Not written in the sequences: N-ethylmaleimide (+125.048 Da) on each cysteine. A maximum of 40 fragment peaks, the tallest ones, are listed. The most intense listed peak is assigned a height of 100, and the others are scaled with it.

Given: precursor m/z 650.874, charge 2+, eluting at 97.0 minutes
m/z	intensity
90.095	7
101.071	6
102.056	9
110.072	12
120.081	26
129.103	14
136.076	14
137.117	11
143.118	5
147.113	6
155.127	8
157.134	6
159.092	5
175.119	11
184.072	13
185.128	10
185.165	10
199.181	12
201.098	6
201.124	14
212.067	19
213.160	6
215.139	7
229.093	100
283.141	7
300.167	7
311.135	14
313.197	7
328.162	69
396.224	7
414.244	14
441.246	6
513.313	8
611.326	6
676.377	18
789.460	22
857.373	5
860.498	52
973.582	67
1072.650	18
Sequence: NNVLALYVTSAK[Label:13C(6)15N(2)] - almost certain, 99%
Modified residues: a heavy SILAC label on K12
Calculated monoisotopic mass: 1299.7278 Da
Bond coverage: 9 of 11
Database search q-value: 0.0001
Measured neutral mass: 1299.733 Da
Assignments: 155.13 [y1], 313.20 [y3], 414.24 [y4], 513.31 [y5], 676.38 [y6], 789.46 [y7], 860.50 [y8], 973.58 [y9], 1072.65 [y10], 229.09 [b2], 328.16 [b3], 441.25 [b4], 137.12 [y1-18], 212.07 [b2-17], 311.14 [b3-17], 201.10 [a2], 300.17 [a3], 157.13 [int. LA-28], 185.13 [int. LA], 185.17 [int. VL-28], 201.12 [int. VT], 213.16 [int. VL], 136.08 [Imm-Y]

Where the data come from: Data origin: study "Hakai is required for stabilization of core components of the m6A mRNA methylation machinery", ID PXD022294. The sample was obtained from Drosophila melanogaster. Sample conditions: strain: S2R+; material: cells; silac mix: Hakai knockdown (heavy) vs lacZ control knockdown (light), forward. The digesting enzyme was trypsin. Peptides were fragmented with HCD and the spectra were recorded on Q Exactive Plus.